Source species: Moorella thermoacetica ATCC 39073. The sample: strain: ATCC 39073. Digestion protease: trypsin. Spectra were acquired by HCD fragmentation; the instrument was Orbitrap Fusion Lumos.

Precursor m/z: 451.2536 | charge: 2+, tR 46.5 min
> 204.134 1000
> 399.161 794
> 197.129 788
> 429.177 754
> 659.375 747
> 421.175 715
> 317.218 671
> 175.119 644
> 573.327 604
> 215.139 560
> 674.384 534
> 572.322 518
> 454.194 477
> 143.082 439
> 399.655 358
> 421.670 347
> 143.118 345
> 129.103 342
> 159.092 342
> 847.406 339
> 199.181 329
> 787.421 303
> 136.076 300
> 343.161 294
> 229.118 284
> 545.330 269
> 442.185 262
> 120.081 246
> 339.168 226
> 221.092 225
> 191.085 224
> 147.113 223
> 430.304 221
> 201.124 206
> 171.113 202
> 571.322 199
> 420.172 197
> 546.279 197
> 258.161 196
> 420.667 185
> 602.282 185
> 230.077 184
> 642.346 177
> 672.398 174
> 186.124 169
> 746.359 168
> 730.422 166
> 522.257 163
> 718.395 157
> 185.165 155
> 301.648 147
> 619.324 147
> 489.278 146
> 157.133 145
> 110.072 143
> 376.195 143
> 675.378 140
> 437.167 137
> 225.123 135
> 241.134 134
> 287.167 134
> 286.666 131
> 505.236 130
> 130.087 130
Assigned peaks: y1+ +K = 147.11; y2+ +G = 204.13; y3+ +L = 317.22; y4+ +I = 430.30; y5+ +D = 545.33; y6+ +N = 659.38; y1-H2O+ = 129.10; y1-NH3+ = 130.09; y2-H2O+ = 186.12; y6-NH3+ = 642.35; b2-H2O+ = 225.12; b3-H2O+ = 339.17; b4-H2O+ = 454.19; a2+ = 215.14; internal-LND = 343.16
Best hit: ELNDILGK
Match confidence: 99%
Mods: none; Monoisotopic mass: 900.4916 Da; Precursor mass error: +1.1 ppm; Bonds covered: 6 of 7; From protein: site-specific DNA-methyltransferase (adenine-specific) (Moth_1672, Q2RHW5); Residues: 500-507; Observed mass: 900.493 Da